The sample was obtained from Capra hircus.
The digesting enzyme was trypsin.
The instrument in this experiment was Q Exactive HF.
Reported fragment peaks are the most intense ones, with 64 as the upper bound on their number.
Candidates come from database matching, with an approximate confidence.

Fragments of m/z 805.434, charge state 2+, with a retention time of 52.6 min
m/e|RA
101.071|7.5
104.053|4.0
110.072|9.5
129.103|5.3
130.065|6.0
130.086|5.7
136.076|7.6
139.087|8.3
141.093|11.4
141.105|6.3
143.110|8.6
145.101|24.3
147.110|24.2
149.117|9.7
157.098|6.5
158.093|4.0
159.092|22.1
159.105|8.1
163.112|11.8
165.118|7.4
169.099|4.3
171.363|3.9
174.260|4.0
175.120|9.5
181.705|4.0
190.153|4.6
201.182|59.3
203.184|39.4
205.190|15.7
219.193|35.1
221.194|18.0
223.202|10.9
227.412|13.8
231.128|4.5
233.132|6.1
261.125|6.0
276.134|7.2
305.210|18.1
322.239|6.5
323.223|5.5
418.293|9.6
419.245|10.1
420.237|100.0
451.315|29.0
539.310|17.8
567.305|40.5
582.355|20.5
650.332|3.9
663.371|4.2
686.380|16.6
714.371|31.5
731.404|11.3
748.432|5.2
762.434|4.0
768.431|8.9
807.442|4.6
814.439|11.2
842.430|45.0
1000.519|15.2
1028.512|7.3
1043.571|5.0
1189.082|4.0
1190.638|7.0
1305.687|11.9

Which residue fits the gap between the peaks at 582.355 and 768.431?
The residue matching the gap of 186.076 is tryptophan (W), residue mass 186.079.

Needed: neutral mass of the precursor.
It comes to 1608.853 Da, via (m/z − 1.00728) × 2.

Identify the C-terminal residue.
It is lysine (K).

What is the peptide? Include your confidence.
[+304.2054]-DFFQWMK[+304.2054] - high

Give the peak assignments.
451.32 y1 | 582.36 y2 | 768.43 y3 | 420.24 b1 | 567.31 b2 | 714.37 b3 | 842.43 b4 | 1028.51 b5 | 539.31 a2 | 686.38 a3 | 814.44 a4 | 1000.52 a5 | 101.07 imm Q | 104.05 imm M | 159.09 imm W | 305.21 cleaved tag

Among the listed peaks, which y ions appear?
y1, y2 and y3.

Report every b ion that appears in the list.
b1, b2, b3, b4 and b5.